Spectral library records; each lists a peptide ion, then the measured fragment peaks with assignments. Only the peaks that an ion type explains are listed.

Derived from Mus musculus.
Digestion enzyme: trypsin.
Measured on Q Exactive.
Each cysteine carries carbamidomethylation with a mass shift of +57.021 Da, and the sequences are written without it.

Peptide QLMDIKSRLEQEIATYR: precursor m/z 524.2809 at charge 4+
1852.948[189] "y15"; 1721.907[132] "y14"; 1606.883[550] "y13"; 1493.802[536] "y12"
1365.706[616] "y11"; 1347.696[96] "y11-H2O"; 1325.687[203] "b11-NH3"; 1214.656[96] "b10"
623.350[235] "y5"; 510.266[999] "y4"; 471.194[157] "b4-NH3"; 470.205[321] "b4-H2O"
439.229[375] "y3"; 338.182[84] "y2"; 247.074[91] "int. MD"; 224.139[95] "b2-H2O"
175.119[115] "y1"; 136.075[195] "imm(Y)"; 102.055[99] "imm(E)"; 101.070[94] "a1"
Confidence in the match: near certain